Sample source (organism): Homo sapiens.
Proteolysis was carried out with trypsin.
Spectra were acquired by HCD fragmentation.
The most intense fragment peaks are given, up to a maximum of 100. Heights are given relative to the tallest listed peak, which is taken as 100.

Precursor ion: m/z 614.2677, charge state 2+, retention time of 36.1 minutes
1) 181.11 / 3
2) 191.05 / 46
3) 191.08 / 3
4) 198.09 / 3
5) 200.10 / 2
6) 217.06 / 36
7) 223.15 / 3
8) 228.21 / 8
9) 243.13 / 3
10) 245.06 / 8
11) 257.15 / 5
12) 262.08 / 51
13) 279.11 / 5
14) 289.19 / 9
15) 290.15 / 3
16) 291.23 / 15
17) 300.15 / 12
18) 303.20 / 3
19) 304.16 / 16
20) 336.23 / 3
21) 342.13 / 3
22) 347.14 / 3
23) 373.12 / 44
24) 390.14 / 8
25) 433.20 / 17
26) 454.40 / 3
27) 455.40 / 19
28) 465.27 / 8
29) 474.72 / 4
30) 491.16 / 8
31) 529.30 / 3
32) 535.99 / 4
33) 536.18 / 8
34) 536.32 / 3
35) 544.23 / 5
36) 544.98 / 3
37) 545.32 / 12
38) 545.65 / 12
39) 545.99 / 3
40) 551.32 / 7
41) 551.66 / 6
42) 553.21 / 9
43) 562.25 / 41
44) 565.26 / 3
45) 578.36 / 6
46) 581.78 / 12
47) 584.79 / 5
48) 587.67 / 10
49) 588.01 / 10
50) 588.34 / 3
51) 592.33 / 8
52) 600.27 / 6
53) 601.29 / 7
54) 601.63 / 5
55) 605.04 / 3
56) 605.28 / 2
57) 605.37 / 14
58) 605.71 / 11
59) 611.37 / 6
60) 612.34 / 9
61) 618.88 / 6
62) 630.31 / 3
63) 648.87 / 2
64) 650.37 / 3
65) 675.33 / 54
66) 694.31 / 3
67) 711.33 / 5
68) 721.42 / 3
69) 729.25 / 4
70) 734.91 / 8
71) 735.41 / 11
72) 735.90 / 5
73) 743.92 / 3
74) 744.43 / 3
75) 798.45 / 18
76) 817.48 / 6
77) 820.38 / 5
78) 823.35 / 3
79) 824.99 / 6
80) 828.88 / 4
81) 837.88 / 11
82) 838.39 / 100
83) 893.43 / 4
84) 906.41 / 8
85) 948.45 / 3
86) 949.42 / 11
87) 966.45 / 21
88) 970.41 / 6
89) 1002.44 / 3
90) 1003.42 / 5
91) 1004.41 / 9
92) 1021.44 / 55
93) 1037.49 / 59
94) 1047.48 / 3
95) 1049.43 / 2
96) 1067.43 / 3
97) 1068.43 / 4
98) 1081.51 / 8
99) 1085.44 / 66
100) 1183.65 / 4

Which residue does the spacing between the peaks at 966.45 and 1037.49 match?
The residue matching the gap of 71.04 is alanine (A), residue mass 71.04.

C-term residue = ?
R, that is, arginine.

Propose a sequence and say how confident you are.
(+43.01)-M(+15.99)AQYLEEER [almost certain]

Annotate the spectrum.
b1 191.05
b2-CH4SO 198.09
AQ internal 200.10
LE internal 243.13
b2 262.08
y2 304.16
b3-NH3 373.12
b3 390.14
y3 433.20
y7-H2O^2+ 474.72
b4-NH3 536.18
y4-H2O 544.23
b4 553.21
y4 562.25
y5 675.33
y6-H2O 820.38
y6 838.39
y7-H2O 948.45
y7-NH3 949.42
y7 966.45
y8 1037.49

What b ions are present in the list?
b1, b2, b3 and b4.